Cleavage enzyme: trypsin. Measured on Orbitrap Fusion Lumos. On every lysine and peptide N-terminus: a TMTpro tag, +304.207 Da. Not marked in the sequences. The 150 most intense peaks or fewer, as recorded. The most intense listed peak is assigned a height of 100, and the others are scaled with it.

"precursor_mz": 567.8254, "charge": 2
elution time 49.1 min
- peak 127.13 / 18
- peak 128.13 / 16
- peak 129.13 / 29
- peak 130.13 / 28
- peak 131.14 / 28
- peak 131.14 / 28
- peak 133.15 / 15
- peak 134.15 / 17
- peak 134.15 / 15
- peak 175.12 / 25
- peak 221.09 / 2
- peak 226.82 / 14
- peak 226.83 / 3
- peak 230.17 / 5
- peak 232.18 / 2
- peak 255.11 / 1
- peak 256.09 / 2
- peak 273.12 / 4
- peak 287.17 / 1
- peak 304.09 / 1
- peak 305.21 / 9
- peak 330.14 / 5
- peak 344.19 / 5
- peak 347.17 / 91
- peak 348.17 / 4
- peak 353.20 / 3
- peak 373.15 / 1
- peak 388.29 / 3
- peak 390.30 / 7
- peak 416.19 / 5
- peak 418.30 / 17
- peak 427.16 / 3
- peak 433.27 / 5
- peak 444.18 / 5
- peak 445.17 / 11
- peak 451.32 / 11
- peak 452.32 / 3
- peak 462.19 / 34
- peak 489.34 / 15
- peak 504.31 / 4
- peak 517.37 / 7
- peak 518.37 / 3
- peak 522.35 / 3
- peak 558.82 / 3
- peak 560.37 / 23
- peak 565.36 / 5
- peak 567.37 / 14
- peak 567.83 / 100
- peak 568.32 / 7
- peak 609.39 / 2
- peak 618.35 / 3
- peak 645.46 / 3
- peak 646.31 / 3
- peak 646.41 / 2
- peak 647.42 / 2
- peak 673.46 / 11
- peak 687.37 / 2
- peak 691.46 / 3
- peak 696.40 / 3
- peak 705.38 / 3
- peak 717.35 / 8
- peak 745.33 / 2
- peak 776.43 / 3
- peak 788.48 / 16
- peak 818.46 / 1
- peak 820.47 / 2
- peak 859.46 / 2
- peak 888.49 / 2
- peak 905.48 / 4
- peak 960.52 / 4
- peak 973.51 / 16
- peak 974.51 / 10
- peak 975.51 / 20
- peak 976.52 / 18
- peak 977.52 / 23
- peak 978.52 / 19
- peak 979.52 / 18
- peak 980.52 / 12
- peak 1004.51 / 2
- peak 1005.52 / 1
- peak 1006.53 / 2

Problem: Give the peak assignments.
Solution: y1+ at 175.12 | y3+ at 347.17 | y4+ at 462.19 | y6+ at 646.31 | y7+ at 717.35 | b1+ at 418.30 | b2+ at 489.34 | b3+ at 560.37 | b4+ at 673.46 | b5+ at 788.48 | y2-NH3+ at 273.12 | y3-NH3+ at 330.14 | y4-H2O+ at 444.18 | y4-NH3+ at 445.17 | a1+ at 390.30 | a4+ at 645.46 | p-H2O++ at 558.82 | p++ at 567.83 | whole tag at 305.21 | reporter at 127.13 | reporter at 128.13 | reporter at 129.13 | reporter at 130.13 | reporter at 131.14 | reporter at 131.14 | reporter at 133.15 | reporter at 134.15 | reporter at 134.15 | y3+ isotope at 348.17 | p++ isotope at 568.32

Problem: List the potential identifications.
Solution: IAAIN[Deamidated]GDR (confidence 99%)

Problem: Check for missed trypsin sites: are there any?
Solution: Missed cleavages: none.